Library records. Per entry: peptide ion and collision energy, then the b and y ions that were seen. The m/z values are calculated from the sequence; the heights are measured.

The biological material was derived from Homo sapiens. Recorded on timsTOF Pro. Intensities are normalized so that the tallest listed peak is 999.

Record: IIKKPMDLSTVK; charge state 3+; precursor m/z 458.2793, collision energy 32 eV
445.736 | 649 (y8^2+)
547.345 | 999 (y5)
662.372 | 474 (y6)
793.412 | 659 (y7)
826.486 | 422 (b7)
890.465 | 731 (y8)

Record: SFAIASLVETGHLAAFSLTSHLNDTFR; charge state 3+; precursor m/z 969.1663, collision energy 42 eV
306.145 | 824 (b3)
419.229 | 181 (b4)
490.266 | 310 (b5)
495.244 | 415 (y8^2+)
577.298 | 292 (b6)
645.826 | 444 (y11^2+)
652.305 | 999 (y5)
699.375 | 508 (b14^2+)
789.451 | 304 (b8)
790.397 | 456 (y14^2+)
846.939 | 397 (y15^2+)
902.448 | 64 (y7)
908.486 | 415 (b18^2+)
915.468 | 473 (y16^2+)
918.493 | 315 (b9)
989.480 | 292 (y8)
994.503 | 362 (y18^2+)
1059.024 | 497 (y19^2+)
1071.055 | 432 (b21^2+)
1090.528 | 53 (y9)
1108.558 | 532 (y20^2+)
1127.597 | 538 (b22^2+)
1208.616 | 532 (y22^2+)
1244.135 | 678 (y23^2+)
1290.644 | 205 (y11)
1300.677 | 497 (y24^2+)
1336.196 | 502 (y25^2+)

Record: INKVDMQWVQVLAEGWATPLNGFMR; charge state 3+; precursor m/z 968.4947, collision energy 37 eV
369.192 | 543 (y6^2+)
570.325 | 389 (b5)
621.819 | 670 (b10^2+)
671.353 | 409 (b11^2+)
737.376 | 610 (y6)
827.935 | 208 (b14^2+)
834.429 | 442 (y7)
856.445 | 148 (b15^2+)
895.456 | 583 (y16^2+)
935.477 | 999 (y8)
985.004 | 355 (b17^2+)
1006.514 | 516 (y9)
1035.527 | 355 (b18^2+)
1114.571 | 60 (b9)
1449.694 | 309 (y13)